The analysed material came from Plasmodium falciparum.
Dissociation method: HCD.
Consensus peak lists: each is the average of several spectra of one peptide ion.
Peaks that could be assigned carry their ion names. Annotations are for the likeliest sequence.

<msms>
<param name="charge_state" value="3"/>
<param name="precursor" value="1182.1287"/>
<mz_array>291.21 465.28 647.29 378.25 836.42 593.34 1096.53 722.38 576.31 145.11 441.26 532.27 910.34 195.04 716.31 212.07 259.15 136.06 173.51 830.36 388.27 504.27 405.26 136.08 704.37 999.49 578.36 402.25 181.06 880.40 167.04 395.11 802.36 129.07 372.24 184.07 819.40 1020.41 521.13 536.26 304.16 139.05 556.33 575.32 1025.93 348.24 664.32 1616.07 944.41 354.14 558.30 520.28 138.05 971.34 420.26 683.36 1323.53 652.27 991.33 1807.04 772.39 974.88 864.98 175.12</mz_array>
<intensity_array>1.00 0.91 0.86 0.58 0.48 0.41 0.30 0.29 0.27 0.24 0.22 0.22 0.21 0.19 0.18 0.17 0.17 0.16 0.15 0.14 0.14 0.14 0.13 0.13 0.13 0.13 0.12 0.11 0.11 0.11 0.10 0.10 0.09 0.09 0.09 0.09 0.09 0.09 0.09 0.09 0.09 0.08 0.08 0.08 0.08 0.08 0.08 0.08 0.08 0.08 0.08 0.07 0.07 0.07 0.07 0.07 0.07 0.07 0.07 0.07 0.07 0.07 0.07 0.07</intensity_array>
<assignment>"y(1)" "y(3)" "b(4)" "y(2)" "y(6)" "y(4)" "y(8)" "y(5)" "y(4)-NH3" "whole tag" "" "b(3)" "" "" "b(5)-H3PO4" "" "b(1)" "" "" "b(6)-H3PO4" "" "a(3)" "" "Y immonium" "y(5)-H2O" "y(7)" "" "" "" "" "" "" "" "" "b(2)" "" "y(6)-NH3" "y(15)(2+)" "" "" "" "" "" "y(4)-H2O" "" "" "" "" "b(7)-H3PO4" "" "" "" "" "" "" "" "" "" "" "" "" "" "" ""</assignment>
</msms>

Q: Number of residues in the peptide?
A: It has 26 residues.

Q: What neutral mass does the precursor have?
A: Neutral mass = 3 × (m/z − 1.00728) = 3543.364 Da.

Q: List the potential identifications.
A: [iTRAQ4plex]-NLC[Carbamidomethyl]DS[Phospho]NNEGNYHC[Carbamidomethyl]DQEC[Carbamidomethyl]NPYNEQSSK[iTRAQ4plex] (99%)

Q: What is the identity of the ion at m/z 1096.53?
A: It is y(8) at m/z 1096.53: the last 8 residues (PYNEQSSK), charge 1+.

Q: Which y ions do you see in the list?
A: y1, y2, y3, y4, y5, y6, y7, y8 and y15.

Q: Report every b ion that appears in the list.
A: b1, b2, b3 and b4.